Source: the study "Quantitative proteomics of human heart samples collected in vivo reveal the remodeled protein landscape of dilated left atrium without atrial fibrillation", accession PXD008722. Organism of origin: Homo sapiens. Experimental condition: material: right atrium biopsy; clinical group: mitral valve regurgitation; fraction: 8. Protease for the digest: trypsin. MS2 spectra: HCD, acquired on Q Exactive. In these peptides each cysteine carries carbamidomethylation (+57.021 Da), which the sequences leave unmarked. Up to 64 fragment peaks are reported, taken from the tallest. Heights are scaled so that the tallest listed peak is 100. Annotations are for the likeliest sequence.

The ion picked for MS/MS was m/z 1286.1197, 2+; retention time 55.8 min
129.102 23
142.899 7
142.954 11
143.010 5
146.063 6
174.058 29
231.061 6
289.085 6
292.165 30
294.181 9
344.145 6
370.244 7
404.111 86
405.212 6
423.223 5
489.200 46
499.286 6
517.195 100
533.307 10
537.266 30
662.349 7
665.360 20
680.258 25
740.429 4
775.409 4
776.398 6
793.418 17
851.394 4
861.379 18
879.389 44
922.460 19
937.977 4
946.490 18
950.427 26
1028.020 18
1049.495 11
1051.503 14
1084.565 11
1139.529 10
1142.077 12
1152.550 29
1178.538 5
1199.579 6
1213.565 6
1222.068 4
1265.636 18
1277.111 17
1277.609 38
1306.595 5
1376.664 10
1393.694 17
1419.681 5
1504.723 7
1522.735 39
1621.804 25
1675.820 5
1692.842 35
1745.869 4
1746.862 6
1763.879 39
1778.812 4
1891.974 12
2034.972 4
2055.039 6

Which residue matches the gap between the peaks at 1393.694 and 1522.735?
The gap amounts to 129.041; the matching residue is glutamate (E) at residue mass 129.043.

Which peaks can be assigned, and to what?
[(294.181, "y2 +FK"), (423.223, "y3 +E"), (537.266, "y4 +N"), (665.360, "y5 +K"), (793.418, "y6 +Q"), (922.460, "y7 +E"), (1051.503, "y8 +E"), (1152.550, "y9 +T"), (1265.636, "y10 +L"), (1393.694, "y11 +Q"), (1522.735, "y12 +E"), (1621.804, "y13 +V"), (1692.842, "y14 +A"), (1763.879, "y15 +A"), (1891.974, "y16 +K"), (946.490, "y16(2+)"), (2055.039, "y17 +Y"), (1028.020, "y17(2+)"), (1084.565, "y18(2+) +I"), (1142.077, "y19(2+) +D"), (174.058, "b1 +[Acetyl]-M"), (289.085, "b2 +D"), (404.111, "b3 +D"), (517.195, "b4 +I"), (680.258, "b5 +Y"), (879.389, "b7 +KA"), (950.427, "b8 +A"), (1049.495, "b9 +V"), (1178.538, "b10 +E"), (1306.595, "b11 +Q"), (1419.681, "b12 +L"), (1778.812, "b15 +TEE"), (2034.972, "b17 +QK"), (1139.529, "b19(2+) +NE"), (129.102, "y1-H2O"), (405.212, "y3-H2O"), (775.409, "y6-H2O"), (776.398, "y6-NH3"), (1376.664, "y11-NH3"), (1504.723, "y12-H2O"), (1675.820, "y14-NH3"), (1745.869, "y15-H2O"), (1746.862, "y15-NH3"), (937.977, "y16-NH3(2+)"), (861.379, "b7-H2O"), (146.063, "a1"), (489.200, "a4"), (851.394, "a7"), (1277.111, "parent-H2O(2+)"), (1277.609, "parent-NH3(2+)"), (231.061, "internal DD"), (292.165, "internal YK"), (344.145, "internal DDI"), (370.244, "internal KAAV")]

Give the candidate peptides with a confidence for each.
[Acetyl]-MDDIYKAAVEQLTEEQKNEFK
Chance of being right: 0.99